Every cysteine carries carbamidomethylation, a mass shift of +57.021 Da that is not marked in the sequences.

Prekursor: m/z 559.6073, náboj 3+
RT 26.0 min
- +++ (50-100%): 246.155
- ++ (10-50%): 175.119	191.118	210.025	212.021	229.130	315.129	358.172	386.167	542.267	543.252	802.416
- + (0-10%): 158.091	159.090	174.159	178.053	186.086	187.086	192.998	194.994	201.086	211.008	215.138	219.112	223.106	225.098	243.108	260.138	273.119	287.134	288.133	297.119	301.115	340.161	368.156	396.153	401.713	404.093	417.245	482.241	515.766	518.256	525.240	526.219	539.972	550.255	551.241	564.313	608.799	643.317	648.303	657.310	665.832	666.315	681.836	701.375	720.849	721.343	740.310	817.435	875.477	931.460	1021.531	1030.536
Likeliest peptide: AFQNGEVETHFIER
Posterior probability: 0.99
Monoisotopic mass: 1675.7954 Da; Bonds covered: 9 of 13; Residues whose order the peaks leave open: A1-F2, Q3-N4, G5-E6, I12-E13
Peaks accounted for: 175.119 y1 | 417.245 y3 | 564.313 y4 | 701.375 y5 | 802.416 y6 | 401.713 y6 2+ | 931.460 y7 | 1030.536 y8 | 515.766 y8 2+ | 608.799 y10 2+ | 219.112 b2 | 158.091 y1-NH3 | 287.134 y2-NH3 | 657.310 y11-NH3 2+ | 720.849 y12-H2O 2+ | 721.343 y12-NH3 2+ | 191.118 a2 | 301.115 int(NGE) | 368.156 int(ETH)

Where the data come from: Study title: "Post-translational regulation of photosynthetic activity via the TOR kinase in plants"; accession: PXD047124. Sample from Nicotiana benthamiana. Sample details: material: leaf; treatment: biotin labelling; time: 30 min; extract: streptavidin enrichment of biotinylated proteins. Peptides were produced with trypsin as the protease. Fragmentation by HCD; spectra measured on Q Exactive.